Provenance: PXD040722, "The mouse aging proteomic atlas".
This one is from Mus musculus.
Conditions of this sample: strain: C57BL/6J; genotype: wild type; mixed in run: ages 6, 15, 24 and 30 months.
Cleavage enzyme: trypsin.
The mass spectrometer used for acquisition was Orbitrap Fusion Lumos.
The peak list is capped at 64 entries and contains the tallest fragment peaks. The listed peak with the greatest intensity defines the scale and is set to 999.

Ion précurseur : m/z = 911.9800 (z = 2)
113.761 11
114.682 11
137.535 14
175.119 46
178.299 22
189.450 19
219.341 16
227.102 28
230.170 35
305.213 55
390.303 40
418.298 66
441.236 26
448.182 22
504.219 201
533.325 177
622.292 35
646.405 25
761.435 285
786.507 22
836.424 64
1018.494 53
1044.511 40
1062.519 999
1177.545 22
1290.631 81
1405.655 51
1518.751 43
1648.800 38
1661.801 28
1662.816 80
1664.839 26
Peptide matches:
  (tmtpro)-LDIDPETITW(diox)QR | 85%
  none of these | 15%
Modifications: a TMTpro tag on the N-terminus and dioxidation on W10; Theoretical neutral mass: 1821.9433 Da; Error: +1.2 ppm; Intensity explained: 84%; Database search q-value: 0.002; Protein: C-1-tetrahydrofolate synthase, cytoplasmic (Mthfd1, Q922D8); Species: Mus musculus; Neutral mass: 1821.945 Da
Marked peaks: 175.12 y1, 227.10 internal PE, 305.21 cleaved tag, 390.30 a1, 418.30 b1, 441.24 internal PETI, 448.18 internal TW(diox)Q, 504.22 y3-NH3, 533.33 b2, 622.29 y4, 646.41 b3, 761.44 b4, 836.42 y6, 1044.51 y8-H2O, 1062.52 y8, 1177.55 y9, 1290.63 y10, 1405.66 y11